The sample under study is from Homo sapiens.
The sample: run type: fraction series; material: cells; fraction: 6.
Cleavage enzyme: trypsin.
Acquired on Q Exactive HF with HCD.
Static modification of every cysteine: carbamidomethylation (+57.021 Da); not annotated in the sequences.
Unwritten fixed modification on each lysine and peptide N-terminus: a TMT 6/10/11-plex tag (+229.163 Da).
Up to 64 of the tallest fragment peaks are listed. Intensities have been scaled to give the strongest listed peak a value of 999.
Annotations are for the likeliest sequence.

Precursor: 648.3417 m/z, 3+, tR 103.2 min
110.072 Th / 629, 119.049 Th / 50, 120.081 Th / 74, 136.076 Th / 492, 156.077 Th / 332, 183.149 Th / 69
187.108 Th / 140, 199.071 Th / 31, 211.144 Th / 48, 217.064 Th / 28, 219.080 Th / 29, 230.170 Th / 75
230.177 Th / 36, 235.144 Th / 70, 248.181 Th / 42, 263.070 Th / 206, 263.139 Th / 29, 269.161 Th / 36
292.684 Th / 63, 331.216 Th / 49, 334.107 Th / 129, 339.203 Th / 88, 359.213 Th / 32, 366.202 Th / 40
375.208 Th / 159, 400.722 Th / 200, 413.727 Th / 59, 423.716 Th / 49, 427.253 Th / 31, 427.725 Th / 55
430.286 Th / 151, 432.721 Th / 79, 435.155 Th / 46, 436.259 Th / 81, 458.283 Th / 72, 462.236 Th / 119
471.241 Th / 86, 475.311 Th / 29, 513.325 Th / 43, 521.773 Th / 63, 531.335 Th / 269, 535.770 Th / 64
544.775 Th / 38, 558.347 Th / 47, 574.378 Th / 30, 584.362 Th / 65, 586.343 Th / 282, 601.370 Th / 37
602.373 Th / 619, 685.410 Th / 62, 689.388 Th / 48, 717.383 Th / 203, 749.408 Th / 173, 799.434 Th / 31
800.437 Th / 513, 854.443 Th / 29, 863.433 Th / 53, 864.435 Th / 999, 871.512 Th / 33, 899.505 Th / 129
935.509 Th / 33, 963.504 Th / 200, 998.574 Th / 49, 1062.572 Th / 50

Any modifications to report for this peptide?
No, nothing to report.

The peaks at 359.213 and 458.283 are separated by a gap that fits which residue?
A residue mass of 99.068, that of valine (V), matches the observed gap of 99.070.

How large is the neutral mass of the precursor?
Mass (neutral) 1942.003 Da, computed as (m/z − 1.00728) × 3.

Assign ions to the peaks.
110.07 is imm(H) | 156.08 is y1 | 586.34 is b3 | 717.38 is b4 | 430.29 is a2 | 462.24 is b6-18^2 | 339.20 is internal PLQ | 471.24 is b6^2 | 230.17 is tag ion | 120.08 is imm(F) | 458.28 is b2 | 535.77 is b7-18^2 | 427.73 is b5^2 | 331.22 is a1 | 689.39 is a4 | 558.35 is a3 | 544.78 is b7^2 | 269.16 is y2 | 359.21 is b1 | 854.44 is b5

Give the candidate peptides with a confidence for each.
EVQMHSFPLQFTLH
Match confidence: very strong, 99%

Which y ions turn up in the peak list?
y1 and y2.